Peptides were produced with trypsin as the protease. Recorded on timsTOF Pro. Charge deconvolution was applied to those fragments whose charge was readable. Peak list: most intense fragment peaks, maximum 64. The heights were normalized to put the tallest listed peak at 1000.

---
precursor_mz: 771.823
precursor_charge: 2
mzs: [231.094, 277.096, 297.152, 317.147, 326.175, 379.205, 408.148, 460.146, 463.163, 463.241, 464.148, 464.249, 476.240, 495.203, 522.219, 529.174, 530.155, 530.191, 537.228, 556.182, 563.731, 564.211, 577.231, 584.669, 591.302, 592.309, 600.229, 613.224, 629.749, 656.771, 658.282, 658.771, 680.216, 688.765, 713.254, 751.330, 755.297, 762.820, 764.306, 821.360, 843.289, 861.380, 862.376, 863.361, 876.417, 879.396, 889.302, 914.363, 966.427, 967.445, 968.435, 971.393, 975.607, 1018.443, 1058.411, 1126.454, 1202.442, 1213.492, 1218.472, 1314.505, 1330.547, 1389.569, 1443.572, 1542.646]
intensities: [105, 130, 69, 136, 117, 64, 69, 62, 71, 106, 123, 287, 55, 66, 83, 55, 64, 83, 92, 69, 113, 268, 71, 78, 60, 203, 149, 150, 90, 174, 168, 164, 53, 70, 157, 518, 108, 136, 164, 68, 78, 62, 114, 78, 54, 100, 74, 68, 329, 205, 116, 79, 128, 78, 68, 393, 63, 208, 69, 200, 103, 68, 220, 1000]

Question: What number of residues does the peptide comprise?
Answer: 14 residues in total.

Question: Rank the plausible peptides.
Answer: VETSC[+57.0215]SQC[+57.0215]GAHLGH
Assignment confidence: 0.99
Close rivals: n/a

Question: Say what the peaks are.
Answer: internal-SC[+57.0215]SQ = 463.163, y(4)+ = 463.241, y(10)++ = 563.731, b(5)+ = 577.231, y(6)+ = 591.302, b(11)-H2O++ = 600.229, b(12)-H2O++ = 656.771, y(7)+ = 751.330, prec-H2O++ = 762.820, y(8)-NH3+ = 862.376, y(8)+ = 879.396, y(9)+ = 966.427, y(10)+ = 1126.454, y(11)+ = 1213.492, b(12)+ = 1330.547, y(13)+ = 1443.572, prec+ = 1542.646

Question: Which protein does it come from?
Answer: Methionine-R-sulfoxide reductase B3 (MSRB3, Q8IXL7), residues 131 to 144.

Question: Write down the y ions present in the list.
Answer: y4, y6, y7, y8, y9, y10, y11 and y13.